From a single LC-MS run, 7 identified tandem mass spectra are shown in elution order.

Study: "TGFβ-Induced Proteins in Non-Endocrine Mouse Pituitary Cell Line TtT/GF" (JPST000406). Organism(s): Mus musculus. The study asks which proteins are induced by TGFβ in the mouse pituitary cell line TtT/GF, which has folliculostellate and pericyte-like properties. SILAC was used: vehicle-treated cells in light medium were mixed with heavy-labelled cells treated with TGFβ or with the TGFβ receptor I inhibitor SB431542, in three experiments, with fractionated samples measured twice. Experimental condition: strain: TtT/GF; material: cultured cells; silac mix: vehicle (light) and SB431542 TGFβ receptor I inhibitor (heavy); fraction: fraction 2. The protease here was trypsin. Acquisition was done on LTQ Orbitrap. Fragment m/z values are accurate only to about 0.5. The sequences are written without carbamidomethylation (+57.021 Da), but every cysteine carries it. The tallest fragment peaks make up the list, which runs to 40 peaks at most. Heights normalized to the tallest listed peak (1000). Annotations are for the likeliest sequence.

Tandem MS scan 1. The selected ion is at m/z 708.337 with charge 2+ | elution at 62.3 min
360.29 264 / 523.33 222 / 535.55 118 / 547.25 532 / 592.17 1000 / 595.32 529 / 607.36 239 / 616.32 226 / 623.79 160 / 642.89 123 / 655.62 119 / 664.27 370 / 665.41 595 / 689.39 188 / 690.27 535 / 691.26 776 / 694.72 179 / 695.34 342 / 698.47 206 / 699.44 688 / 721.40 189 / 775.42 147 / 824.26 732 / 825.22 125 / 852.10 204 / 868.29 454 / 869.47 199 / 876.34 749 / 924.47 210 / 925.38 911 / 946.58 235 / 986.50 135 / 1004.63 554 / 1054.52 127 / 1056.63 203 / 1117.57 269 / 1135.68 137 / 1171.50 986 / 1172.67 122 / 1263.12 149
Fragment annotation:
| m/z | ion |
|---|---|
| 592.17 | y5+ |
| 721.40 | y6+ |
| 868.29 | y7+ |
| 925.38 | y8+ |
| 1056.63 | y9+ |
| 1171.50 | y10+ |
| 642.89 | y11++ |
| 360.29 | b3+ |
| 695.34 | b6+ |
| 824.26 | b7+ |
| 1135.68 | b10+ |
| 699.44 | precursor-H2O++ |
| 825.22 | b7+ isotope |
| 869.47 | y7+ isotope |
| 1172.67 | y10+ isotope |
Best candidate: MIDMGFEPDVQK[+6.0201] (very high, 99%)

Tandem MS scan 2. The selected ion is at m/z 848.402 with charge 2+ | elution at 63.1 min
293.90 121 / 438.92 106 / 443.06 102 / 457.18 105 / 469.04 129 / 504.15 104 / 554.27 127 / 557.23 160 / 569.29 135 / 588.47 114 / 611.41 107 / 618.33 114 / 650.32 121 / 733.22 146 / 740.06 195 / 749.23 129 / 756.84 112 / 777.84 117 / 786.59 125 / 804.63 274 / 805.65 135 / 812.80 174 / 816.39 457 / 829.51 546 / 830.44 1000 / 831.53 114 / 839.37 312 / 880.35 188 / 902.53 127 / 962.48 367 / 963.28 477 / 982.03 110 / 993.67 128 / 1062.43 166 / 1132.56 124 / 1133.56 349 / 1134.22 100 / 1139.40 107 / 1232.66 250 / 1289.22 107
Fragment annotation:
| m/z | ion |
|---|---|
| 557.23 | y4+ |
| 816.39 | y7+ |
| 963.28 | y8+ |
| 1062.43 | y9+ |
| 1133.56 | y10+ |
| 1232.66 | y11+ |
| 733.22 | b7+ |
| 880.35 | b8+ |
| 1139.40 | b11+ |
| 839.37 | precursor-H2O++ |
Best candidate: YDGQVAVFGSDFQEK[+6.0201] (high, 90%)

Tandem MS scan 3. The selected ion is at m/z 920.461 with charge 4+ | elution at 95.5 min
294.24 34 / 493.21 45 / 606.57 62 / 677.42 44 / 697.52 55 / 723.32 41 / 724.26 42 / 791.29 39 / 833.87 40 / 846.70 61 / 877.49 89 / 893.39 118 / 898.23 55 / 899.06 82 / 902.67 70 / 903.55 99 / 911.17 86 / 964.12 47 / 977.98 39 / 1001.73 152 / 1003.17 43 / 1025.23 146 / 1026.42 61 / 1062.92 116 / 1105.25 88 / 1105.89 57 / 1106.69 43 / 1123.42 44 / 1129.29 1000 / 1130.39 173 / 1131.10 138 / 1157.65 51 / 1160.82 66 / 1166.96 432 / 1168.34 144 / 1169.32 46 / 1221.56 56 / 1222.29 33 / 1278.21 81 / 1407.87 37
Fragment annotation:
| m/z | ion |
|---|---|
| 294.24 | y2+ |
| 493.21 | y4+ |
| 606.57 | y5+ |
| 677.42 | y6+ |
| 877.49 | y8+ |
| 1221.56 | b24++ |
| 1278.21 | b25++ |
| 1025.23 | b30+++ |
| 1062.92 | b31+++ |
| 1129.29 | b33+++ |
| 1166.96 | b34+++ |
| 724.26 | b7-H2O+ |
Best candidate: LADDVDLEQVANETHGHVGADLAALCSEAALQAIR[+6.0201] (high, 90%)

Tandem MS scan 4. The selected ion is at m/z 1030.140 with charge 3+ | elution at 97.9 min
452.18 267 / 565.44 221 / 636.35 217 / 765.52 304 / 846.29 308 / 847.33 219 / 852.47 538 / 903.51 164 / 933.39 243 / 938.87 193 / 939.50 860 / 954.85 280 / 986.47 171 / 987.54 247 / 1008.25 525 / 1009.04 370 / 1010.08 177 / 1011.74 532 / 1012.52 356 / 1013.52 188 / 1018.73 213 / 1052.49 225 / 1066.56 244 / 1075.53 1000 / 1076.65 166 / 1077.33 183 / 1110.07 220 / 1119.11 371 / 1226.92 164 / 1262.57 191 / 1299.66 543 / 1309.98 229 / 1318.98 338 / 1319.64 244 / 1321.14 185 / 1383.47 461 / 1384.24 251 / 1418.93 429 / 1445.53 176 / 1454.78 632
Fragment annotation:
| m/z | ion |
|---|---|
| 452.18 | y4+ |
| 565.44 | y5+ |
| 636.35 | y6+ |
| 765.52 | y7+ |
| 852.47 | y8+ |
| 939.50 | y9+ |
| 1052.49 | y10+ |
| 1299.66 | y23++ |
| 954.85 | b16++ |
| 1018.73 | b17++ |
| 1075.53 | b18++ |
| 1119.11 | b19++ |
| 1226.92 | b21++ |
| 1262.57 | b22++ |
| 1318.98 | b23++ |
| 1383.47 | b24++ |
| 1418.93 | b25++ |
| 1454.78 | b26++ |
| 1066.56 | b18-H2O++ |
| 1110.07 | b19-H2O++ |
| 1309.98 | b23-H2O++ or y12+ |
Best candidate: VDEFPLCGHMVSDEYEQLSSEALEAAR[+6.0201] (very high, 99%)

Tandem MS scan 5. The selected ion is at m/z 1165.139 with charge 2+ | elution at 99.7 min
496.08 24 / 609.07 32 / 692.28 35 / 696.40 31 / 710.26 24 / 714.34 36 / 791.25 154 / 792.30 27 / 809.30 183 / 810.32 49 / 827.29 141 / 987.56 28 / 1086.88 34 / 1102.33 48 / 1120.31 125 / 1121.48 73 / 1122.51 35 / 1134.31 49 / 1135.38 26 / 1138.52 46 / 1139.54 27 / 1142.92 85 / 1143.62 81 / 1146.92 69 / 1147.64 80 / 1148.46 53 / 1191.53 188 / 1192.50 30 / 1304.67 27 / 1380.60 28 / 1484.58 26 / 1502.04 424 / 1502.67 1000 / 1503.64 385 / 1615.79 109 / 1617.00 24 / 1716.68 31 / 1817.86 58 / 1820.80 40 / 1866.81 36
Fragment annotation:
| m/z | ion |
|---|---|
| 987.56 | y8+ |
| 1191.53 | y10+ |
| 1304.67 | y11+ |
| 1502.67 | y13+ |
| 1615.79 | y14+ |
| 1716.68 | y15+ |
| 1817.86 | y16+ |
| 714.34 | b7+ |
| 827.29 | b8+ |
| 1138.52 | b11+ |
| 1484.58 | y13-H2O+ |
| 696.40 | b7-H2O+ |
| 809.30 | b8-H2O+ |
| 1866.81 | b18-H2O+ |
| 1139.54 | b11+ isotope |
| 1192.50 | y10+ isotope |
| 1503.64 | y13+ isotope |
Best candidate: LGEIVTTIPTIGFNVETVEYK[+6.0201] (high, 90%)

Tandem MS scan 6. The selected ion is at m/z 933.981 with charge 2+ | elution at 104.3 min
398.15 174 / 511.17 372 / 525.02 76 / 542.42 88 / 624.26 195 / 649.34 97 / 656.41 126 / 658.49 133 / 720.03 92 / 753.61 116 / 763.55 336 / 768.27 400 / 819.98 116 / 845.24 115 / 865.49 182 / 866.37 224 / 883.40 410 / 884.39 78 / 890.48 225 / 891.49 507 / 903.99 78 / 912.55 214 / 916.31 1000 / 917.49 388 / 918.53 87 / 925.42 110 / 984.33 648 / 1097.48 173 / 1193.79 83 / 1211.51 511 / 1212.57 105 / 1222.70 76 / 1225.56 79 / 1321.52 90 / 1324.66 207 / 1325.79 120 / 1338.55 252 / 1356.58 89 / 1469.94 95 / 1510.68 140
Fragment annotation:
| m/z | ion |
|---|---|
| 398.15 | y3+ |
| 511.17 | y4+ |
| 624.26 | y5+ |
| 768.27 | y7+ |
| 984.33 | y9+ |
| 1097.48 | y10+ |
| 1211.51 | y11+ |
| 1324.66 | y12+ |
| 1510.68 | y13+ |
| 656.41 | b5+ |
| 1356.58 | b12+ |
| 525.02 | b4-H2O+ |
| 865.49 | b7-H2O+ |
| 1225.56 | b11-H2O+ |
| 1338.55 | b12-H2O+ |
| 866.37 | b7-NH3+ or y8-NH3+ |
| 883.40 | b7+ or y8+ |
| 1212.57 | y11+ isotope |
| 1325.79 | y12+ isotope |
Best candidate: ENLWLNLTDGSILCGR[+6.0201] (very high, 99%)

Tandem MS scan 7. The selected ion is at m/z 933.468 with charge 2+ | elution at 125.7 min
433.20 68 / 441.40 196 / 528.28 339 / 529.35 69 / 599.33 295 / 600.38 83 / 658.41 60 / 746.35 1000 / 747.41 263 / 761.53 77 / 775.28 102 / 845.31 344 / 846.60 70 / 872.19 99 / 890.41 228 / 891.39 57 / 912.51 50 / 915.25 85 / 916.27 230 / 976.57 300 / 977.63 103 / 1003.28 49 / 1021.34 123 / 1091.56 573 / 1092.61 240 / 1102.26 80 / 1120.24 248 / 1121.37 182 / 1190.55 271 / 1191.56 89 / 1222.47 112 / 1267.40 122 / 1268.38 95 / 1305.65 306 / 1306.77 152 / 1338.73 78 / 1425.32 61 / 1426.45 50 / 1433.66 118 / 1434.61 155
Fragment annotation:
| m/z | ion |
|---|---|
| 441.40 | y3+ |
| 528.28 | y4+ |
| 599.33 | y5+ |
| 746.35 | y6+ |
| 845.31 | y7+ |
| 976.57 | y8+ |
| 1091.56 | y9+ |
| 1190.55 | y10+ |
| 1305.65 | y11+ |
| 1433.66 | y12+ |
| 433.20 | b4+ |
| 775.28 | b7+ |
| 890.41 | b8+ |
| 1021.34 | b9+ |
| 1120.24 | b10+ |
| 1267.40 | b11+ |
| 1338.73 | b12+ |
| 658.41 | b6-H2O+ |
| 872.19 | b8-H2O+ |
| 1003.28 | b9-H2O+ |
| 1102.26 | b10-H2O+ |
| 529.35 | y4+ isotope |
| 600.38 | y5+ isotope |
| 891.39 | b8+ isotope |
| 977.63 | y8+ isotope |
| 1092.61 | y9+ isotope |
| 1121.37 | b10+ isotope |
| 1191.56 | y10+ isotope |
| 1268.38 | b11+ isotope |
| 1306.77 | y11+ isotope |
Best candidate: FGVEQDVDMVFASFIR[+6.0201] (very high, 99%)